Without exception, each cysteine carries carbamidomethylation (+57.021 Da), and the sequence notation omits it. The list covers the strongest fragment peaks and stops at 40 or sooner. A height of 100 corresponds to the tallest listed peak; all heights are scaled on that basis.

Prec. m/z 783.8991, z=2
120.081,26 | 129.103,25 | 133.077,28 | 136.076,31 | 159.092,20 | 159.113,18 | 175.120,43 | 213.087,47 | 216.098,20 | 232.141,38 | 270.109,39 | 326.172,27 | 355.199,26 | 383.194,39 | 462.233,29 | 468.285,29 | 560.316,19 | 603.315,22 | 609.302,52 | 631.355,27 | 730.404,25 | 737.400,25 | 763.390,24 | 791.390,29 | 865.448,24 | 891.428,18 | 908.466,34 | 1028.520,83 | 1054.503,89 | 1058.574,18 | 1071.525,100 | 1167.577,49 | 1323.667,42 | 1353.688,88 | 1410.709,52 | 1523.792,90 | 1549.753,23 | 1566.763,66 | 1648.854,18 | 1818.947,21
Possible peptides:
1. LGPDIYQK(carb)FTEGR | toss-up, 55%
2. (carb)-LGPDIYQKFTEGR | long shot, 20%
3. something unlisted | long shot, 25%
Measured neutral mass: 1565.784 Da
Peak identities, assuming the first:
175.12  y1
232.14  y2
462.23  y4
609.30  y5
908.47  y7
1071.53  y8
383.19  b4
891.43  y7-NH3
1054.50  y8-NH3
1167.58  y9-NH3
355.20  a4
270.11  internal GPD
326.17  internal PDI
120.08  F immonium
136.08  Y immonium

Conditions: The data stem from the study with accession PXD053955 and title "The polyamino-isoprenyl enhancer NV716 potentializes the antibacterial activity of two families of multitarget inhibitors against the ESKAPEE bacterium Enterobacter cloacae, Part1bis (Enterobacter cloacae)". Taxon: Enterobacter cloacae. Conditions of this sample: strain: ATCC 23355; material: cell lysate; extract: streptavidin enrichment of click-labelled proteins. Protease for the digest: trypsin. The measurements were made on Q Exactive Plus. Peaks come from MaxQuant's processed lists, in which most multiply charged fragments are given as 1+.